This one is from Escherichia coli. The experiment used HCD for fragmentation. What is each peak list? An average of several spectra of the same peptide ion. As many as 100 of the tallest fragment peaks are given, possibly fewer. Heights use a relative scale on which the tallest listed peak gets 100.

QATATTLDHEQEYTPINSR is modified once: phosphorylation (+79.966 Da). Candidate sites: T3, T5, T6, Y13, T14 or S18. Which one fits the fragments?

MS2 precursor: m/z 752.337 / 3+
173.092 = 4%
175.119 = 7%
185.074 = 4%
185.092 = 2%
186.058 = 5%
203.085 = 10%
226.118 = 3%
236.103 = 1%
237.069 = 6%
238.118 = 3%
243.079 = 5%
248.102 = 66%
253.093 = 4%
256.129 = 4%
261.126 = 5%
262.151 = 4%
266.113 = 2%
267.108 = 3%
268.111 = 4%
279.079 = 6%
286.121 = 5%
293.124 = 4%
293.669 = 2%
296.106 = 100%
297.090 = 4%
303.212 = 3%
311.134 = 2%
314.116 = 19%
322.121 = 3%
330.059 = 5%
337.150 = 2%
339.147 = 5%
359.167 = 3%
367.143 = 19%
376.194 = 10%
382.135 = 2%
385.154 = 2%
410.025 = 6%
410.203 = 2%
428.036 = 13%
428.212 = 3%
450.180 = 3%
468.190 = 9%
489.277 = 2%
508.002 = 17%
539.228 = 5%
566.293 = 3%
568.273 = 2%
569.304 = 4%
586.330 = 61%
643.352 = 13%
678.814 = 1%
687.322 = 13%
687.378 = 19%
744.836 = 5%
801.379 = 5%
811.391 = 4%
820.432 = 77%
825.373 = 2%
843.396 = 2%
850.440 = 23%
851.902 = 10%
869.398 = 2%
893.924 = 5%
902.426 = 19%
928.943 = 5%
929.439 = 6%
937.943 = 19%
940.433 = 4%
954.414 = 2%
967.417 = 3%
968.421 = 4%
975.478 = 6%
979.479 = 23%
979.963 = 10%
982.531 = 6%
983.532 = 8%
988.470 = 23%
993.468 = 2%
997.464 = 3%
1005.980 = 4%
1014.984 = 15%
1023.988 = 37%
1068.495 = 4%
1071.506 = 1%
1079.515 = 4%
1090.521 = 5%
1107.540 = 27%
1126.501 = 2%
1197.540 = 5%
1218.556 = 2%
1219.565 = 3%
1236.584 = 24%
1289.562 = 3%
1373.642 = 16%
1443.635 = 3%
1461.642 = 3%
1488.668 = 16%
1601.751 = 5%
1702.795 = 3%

The modification is assigned to T3: QAT[Phospho]ATTLDHEQEYTPINSR. y15^2 at 902.426 and y16^2 at 937.943 can be matched with the modification on T3, but not with it on T5. Looking at y14^2 at 851.902, y15^2 at 902.426 and y16^2 at 937.943, the match is with T3, not with T6. Looking at y8 at 979.479, y9 at 1107.540 and y10 at 1236.584, the match is with T3, not with Y13.

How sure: 95%
Identified fragments:
  175.12 y1
  262.15 y2
  293.67 y5^2
  359.17 y3-17
  376.19 y3
  382.14 internal-DHE
  489.28 y4
  569.30 y5-17
  586.33 y5
  678.81 y11-17^2
  687.32 y11^2
  687.38 y6
  744.84 y12^2
  801.38 y13^2
  843.40 y14-17^2
  850.44 y7
  851.90 y14^2
  902.43 y15^2
  928.94 y16-18^2
  929.44 y16-17^2
  937.94 y16^2
  979.48 y8
  1014.98 y18-98^2
  1090.52 y9-17
  1107.54 y9
  1219.57 y10-17
  1236.58 y10
  1373.64 y11
  1488.67 y12
  1601.75 y13
  1702.80 y14